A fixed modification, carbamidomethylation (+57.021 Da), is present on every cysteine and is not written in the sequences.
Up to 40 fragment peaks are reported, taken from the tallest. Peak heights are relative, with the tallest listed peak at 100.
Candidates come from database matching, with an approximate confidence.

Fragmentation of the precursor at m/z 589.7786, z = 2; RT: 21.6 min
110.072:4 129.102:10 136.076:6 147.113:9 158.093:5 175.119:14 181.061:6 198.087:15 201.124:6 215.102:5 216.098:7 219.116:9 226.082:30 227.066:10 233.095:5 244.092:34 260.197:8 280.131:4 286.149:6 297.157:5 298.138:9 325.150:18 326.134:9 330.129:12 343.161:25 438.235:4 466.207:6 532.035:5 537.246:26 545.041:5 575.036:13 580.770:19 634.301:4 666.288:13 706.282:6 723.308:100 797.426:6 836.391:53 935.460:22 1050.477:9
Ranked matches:
#1 QDVLGEAM(diox)QR: highly likely, 90%
Mods: dioxidation on M8 | Monoisotopic mass: 1177.5397 Da | Precursor mass error: +2.5 ppm | Matched intensity: 73% | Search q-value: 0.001 | Neutral mass: 1177.543 Da | Residues the ladder does not order: Q1-D2, M8-Q9
Interpreted peaks: {"158.093": "y(1)-NH3+", "175.119": "y(1)+", "215.102": "int(DV)", "216.098": "a(2)+", "226.082": "b(2)-H2O+", "227.066": "b(2)-NH3+", "244.092": "b(2)+", "286.149": "y(2)-NH3+", "325.150": "b(3)-H2O+", "326.134": "b(3)-NH3+", "343.161": "b(3)+", "438.235": "b(4)-H2O+", "466.207": "y(3)+", "537.246": "y(4)+", "580.770": "parent-H2O++", "666.288": "y(5)+", "706.282": "y(6)-NH3+", "723.308": "y(6)+", "836.391": "y(7)+", "935.460": "y(8)+"}

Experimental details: Digest: trypsin. Instrument: Q Exactive, HCD.